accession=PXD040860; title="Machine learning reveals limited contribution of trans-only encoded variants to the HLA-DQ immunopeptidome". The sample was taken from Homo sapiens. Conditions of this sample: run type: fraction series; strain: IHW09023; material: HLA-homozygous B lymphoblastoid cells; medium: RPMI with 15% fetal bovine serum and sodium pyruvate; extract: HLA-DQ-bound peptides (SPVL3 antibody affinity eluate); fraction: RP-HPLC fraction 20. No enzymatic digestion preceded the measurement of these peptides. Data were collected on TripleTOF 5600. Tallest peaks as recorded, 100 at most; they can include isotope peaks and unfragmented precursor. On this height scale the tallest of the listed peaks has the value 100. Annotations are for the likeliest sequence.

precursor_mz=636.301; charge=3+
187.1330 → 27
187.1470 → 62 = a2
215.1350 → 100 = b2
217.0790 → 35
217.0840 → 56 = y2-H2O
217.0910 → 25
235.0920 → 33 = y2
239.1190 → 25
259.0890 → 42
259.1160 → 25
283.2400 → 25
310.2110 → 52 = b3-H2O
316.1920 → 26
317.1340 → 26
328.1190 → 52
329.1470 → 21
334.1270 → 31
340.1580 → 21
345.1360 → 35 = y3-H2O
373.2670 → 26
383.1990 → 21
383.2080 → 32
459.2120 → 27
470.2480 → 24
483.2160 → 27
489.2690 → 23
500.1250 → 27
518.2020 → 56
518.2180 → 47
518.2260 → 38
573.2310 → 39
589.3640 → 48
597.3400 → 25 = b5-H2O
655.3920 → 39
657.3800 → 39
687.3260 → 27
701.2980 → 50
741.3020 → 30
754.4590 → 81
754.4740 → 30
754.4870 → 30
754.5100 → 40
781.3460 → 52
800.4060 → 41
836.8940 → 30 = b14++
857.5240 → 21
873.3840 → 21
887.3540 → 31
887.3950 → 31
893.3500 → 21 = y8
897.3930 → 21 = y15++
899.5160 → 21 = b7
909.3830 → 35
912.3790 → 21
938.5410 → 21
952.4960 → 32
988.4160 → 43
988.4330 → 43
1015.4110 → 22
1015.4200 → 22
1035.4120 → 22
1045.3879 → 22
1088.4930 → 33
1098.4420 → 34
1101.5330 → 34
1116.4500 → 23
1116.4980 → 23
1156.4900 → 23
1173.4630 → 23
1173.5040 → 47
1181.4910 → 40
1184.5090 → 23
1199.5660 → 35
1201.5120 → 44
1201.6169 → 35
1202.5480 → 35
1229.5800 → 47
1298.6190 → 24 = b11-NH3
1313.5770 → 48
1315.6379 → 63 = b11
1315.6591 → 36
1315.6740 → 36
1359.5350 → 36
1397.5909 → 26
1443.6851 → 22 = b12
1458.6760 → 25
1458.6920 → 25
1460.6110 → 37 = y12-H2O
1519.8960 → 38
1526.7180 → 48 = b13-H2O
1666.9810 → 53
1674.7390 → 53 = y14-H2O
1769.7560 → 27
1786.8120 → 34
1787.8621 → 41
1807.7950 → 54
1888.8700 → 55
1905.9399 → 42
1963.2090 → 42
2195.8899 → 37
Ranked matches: {"ITLTWQRDGEDQTQDT": "90%"}
Chemical formula: C79H123N23O32 | Share of listed intensity explained: 20% | Bonds covered: 7 of 15 | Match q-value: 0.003 | Neutral mass: 1905.881 Da